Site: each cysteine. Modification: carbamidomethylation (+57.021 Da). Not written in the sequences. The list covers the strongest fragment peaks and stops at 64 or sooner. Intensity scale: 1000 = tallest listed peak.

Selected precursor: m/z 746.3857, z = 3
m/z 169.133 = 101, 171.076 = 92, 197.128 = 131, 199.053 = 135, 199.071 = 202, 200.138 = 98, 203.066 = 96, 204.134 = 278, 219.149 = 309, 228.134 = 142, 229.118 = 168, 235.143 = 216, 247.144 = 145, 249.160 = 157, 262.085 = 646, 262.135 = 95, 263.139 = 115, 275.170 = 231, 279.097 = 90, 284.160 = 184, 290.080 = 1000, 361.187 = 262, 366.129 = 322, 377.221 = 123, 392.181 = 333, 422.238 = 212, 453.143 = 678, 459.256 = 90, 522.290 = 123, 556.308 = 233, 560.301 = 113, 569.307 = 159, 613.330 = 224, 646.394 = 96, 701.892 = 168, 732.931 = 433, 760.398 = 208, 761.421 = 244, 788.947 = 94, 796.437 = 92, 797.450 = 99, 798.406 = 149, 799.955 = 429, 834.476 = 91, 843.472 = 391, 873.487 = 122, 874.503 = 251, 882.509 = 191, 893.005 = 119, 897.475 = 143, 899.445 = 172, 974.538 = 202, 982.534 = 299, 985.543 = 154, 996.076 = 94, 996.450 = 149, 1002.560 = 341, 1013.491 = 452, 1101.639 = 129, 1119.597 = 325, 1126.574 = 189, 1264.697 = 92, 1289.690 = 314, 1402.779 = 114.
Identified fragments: 204.134 -> y2; 275.170 -> y3; 422.238 -> y4; 569.307 -> y5; 796.437 -> y7; 982.534 -> y9; 1119.597 -> y10; 560.301 -> y10^2; 1289.690 -> y12; 1402.779 -> y13; 701.892 -> y13^2; 799.955 -> y15^2; 843.472 -> y16^2; 893.005 -> y17^2; 974.538 -> y18^2; 290.080 -> b2; 453.143 -> b3; 899.445 -> b16-H2O^2; 262.085 -> a2; 169.133 -> PV-CO internal; 197.128 -> PV internal; 200.138 -> NI-CO internal; 228.134 -> NI internal; 235.143 -> YV-CO internal; 263.139 -> YV internal; 284.160 -> VSP internal; 392.181 -> EYV internal
Possible sequences:
  CEYVSPVIGLHSVNIFFAGK (99%)
Modifications: only the fixed ones
Calculated monoisotopic mass: 2236.1351 Da
Bond coverage: 13 of 19
Order not shown by the fragments: C1-E2, P6-V7, G9-L10, S12-V13, N14-I15, G19-K20

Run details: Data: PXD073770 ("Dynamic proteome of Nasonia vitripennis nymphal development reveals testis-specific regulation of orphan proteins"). The sample was prepared from Nasonia vitripennis. Digestion: trypsin. The instrument used was Q Exactive HF.